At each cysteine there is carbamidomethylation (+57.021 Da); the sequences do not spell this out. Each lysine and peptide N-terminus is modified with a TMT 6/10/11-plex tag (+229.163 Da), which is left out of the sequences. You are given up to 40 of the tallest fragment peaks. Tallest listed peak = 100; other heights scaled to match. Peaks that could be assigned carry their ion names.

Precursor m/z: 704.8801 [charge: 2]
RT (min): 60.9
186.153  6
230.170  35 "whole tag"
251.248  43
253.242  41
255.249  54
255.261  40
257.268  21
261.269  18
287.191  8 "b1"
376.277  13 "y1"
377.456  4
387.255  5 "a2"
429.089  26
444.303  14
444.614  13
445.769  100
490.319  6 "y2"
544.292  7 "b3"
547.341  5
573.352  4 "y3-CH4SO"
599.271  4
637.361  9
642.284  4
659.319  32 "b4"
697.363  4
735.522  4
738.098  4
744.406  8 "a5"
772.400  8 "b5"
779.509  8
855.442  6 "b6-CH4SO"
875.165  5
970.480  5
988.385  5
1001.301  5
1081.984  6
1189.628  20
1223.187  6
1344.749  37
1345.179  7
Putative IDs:
* GQEDLM[Oxidation]NK, probability 90%
Mods: oxidation on M6 | Calculated mass: 1407.7434 Da | Precursor error: +1.6 ppm | Matched intensity: 20% | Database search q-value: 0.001 | From protein: Surfeit locus protein 4 (A0A3Q2EBB8) | Protein positions: 2-9 | Species: Cyprinodon variegatus

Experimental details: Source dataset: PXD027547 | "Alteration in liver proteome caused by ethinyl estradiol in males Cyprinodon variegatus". Sample from Cyprinodon variegatus. Conditions of this sample: run type: fraction series; material: liver; sex: male; TMT mix: 5 ethinyl estradiol 100 ng/L pools and 5 solvent control (DMSO) pools; time: 7 days exposure. Protein digestion was performed with trypsin. Recorded on LTQ Orbitrap Elite.